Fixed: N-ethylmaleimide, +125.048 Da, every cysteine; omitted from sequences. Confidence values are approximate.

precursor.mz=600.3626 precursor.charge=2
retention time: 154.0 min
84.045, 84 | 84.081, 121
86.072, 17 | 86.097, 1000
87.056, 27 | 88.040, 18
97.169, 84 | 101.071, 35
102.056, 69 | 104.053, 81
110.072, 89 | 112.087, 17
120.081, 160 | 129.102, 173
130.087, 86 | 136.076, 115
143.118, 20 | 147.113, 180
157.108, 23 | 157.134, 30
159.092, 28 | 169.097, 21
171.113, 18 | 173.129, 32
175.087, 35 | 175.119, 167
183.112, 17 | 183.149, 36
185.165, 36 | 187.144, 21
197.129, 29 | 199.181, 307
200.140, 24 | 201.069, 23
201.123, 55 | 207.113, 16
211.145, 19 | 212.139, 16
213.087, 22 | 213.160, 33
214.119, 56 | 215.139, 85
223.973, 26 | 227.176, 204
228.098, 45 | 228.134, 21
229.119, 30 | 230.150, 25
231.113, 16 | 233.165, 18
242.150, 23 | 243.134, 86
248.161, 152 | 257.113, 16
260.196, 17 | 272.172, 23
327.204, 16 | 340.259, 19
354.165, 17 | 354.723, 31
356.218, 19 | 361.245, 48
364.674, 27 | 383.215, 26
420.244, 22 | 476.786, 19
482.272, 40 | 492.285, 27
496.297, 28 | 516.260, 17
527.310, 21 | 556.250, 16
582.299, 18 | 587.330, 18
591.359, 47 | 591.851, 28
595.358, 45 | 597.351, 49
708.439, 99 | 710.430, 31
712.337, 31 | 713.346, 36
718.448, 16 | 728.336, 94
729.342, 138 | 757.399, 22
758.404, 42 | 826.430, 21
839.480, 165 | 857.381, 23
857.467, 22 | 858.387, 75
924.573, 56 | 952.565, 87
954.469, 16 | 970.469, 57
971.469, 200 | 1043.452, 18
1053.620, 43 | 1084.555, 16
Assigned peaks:
147.113: y_1+
248.161: y_2+
361.245: y_3+
492.285: y_4+
718.448: y_6+
482.272: b_4+
595.358: b_5+
708.439: b_6+
354.723: b_6++
839.480: b_7+
420.244: b_7++
952.565: b_8+
476.786: b_8++
1053.620: b_9+
527.310: b_9++
129.102: y_1-H2O+
130.087: y_1-NH3+
230.150: y_2-H2O+
924.573: a_8+
591.359: p-H2O++
591.851: p-NH3++
84.081: imm K-NH3
86.097: imm L/I
88.040: imm D
104.053: imm M
112.087: imm R-NH3
Suggested sequence: RIPDILMLTK (confidence 0.99)
Modified residues: none
Calculated monoisotopic mass: 1198.7108 Da
Precursor error: -0.1 ppm
Share of listed intensity explained: 43%
Precursor neutral mass: 1198.711 Da
Residues whose order the peaks leave open: R1-D4

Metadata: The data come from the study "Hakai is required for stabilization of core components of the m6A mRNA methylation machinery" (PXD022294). Species: Drosophila melanogaster. The sample: strain: S2R+; material: cells; genotype: control knockdown (lacZ dsRNA). The peptides come from proteins digested with trypsin. Fragmentation: HCD; instrument: Q Exactive Plus.